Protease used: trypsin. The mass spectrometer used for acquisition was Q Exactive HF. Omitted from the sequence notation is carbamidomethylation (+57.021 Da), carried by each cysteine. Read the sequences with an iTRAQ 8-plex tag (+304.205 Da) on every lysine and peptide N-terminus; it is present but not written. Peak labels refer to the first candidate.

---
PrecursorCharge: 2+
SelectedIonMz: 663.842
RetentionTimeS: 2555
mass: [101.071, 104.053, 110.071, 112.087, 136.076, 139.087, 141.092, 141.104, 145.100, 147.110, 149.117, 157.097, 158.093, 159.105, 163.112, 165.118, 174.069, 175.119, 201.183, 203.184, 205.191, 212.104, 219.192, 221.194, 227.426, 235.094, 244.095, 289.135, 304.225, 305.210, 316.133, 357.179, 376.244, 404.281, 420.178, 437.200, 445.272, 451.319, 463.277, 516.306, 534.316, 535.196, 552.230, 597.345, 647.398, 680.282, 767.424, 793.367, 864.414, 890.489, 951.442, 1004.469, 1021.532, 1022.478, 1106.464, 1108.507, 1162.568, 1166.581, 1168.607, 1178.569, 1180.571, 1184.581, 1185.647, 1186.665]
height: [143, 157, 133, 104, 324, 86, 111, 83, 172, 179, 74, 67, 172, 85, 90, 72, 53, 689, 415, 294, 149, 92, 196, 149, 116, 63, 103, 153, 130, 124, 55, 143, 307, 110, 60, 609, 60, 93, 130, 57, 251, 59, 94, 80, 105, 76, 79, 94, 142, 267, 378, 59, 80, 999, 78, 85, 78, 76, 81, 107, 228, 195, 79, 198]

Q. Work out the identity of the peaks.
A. 175.119 is y1 +R, 437.200 is y3 +MM, 552.230 is y4 +D, 680.282 is y5 +Q, 793.367 is y6 +L, 864.414 is y7 +A, 951.442 is y8 +S, 376.244 is b1 +A, 463.277 is b2 +S, 534.316 is b3 +A, 647.398 is b4 +L, 890.489 is b6 +QD, 1021.532 is b7 +M, 158.093 is y1-NH3, 289.135 is y2-NH3, 420.178 is y3-NH3, 535.196 is y4-NH3, 445.272 is b2-H2O, 516.306 is b3-H2O, 357.179 is int(LQD), 101.071 is imm. Q, 104.053 is imm. M, 112.087 is imm. R-NH3, 305.210 is whole tag

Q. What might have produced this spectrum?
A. ASALQDMMR - near certain

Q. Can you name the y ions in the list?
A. y1, y3, y4, y5, y6, y7 and y8.

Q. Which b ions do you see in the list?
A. b1, b2, b3, b4, b6 and b7.

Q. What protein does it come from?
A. Exportin-T (XPOT, A0A452F514), residues 475 to 483 (not unique: other genes encoding it, 3).